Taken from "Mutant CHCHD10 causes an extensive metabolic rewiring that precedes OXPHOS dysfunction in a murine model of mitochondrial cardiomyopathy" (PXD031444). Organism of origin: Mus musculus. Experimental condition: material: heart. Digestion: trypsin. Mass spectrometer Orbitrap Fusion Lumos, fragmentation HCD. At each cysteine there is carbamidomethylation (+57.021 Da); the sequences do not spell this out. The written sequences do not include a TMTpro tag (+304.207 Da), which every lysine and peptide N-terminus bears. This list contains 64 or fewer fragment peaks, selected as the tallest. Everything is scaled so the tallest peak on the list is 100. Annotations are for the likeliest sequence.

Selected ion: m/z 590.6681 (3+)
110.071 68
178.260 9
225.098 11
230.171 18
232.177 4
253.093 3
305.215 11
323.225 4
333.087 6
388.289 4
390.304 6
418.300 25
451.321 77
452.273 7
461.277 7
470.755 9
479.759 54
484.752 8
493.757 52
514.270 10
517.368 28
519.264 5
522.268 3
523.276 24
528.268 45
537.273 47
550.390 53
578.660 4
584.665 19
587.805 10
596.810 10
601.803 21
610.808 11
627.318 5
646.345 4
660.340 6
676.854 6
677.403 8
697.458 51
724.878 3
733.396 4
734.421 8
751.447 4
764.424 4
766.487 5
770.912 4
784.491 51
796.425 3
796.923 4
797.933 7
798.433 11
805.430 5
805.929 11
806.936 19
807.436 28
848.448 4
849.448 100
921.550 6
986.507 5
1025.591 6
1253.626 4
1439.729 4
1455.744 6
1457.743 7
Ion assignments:
y1 +K 451.321
y2 +V 550.390
y3 +F 697.458
y4 +S 784.491
y5 +H 921.550
y5^2 461.277
y8 +CGD 1253.626
y8^2 627.318
y9^2 +V 676.854
b1 +L 418.300
b2 +V 517.368
b3 +C 677.403
b4 +G 734.421
b5 +D 849.448
b6 +H 986.507
b6^2 493.757
b7^2 +S 537.273
b8^2 +F 610.808
b9^2 +V 660.340
y4-18 766.487
y5-18^2 452.273
b6-18^2 484.752
b7-18^2 528.268
b8-18^2 601.803
a1 390.304
prec-18^3 584.665
internal HS 225.098
internal DH 253.093
internal CGD 333.087
imm. H 110.071
tag ion 305.215
Likeliest peptide: LVCGDHSFVK
Posterior probability: 99%
Modifications: only the fixed ones | Share of listed intensity explained: 71% | Bonds covered: 9 of 9 | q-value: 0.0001 | Neutral mass: 1768.982 Da | Residues whose order the peaks leave open: none